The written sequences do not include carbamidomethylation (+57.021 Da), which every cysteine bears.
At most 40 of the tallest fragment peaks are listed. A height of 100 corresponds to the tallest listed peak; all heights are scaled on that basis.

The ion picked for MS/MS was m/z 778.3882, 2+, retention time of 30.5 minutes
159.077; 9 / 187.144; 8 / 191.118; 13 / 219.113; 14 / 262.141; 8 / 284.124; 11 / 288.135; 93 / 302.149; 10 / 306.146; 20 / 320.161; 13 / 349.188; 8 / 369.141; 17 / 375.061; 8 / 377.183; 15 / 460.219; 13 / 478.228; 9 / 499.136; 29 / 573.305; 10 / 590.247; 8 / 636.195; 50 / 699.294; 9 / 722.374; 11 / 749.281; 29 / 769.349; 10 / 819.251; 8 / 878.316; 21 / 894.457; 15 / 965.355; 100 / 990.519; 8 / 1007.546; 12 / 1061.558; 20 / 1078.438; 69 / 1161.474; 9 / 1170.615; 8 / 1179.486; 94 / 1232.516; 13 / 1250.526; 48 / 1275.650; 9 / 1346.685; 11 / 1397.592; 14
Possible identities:
1) QEQYLFEIQTEK 90%
Mods: none
Elemental formula: C70H106N16O24
Precursor mass error: +3.4 ppm
Bonds covered: 3 of 11
Peak labels: 369.141 [b3-NH3], 894.457 [y7], 990.519 [y8-NH3], 1007.546 [y8], 1170.615 [y9]

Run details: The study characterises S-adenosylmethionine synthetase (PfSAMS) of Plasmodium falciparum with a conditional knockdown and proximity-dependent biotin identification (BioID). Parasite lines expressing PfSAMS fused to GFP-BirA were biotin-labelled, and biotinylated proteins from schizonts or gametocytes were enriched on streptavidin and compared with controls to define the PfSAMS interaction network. Enzyme used for proteolysis: trypsin. Fragmentation was done with HCD.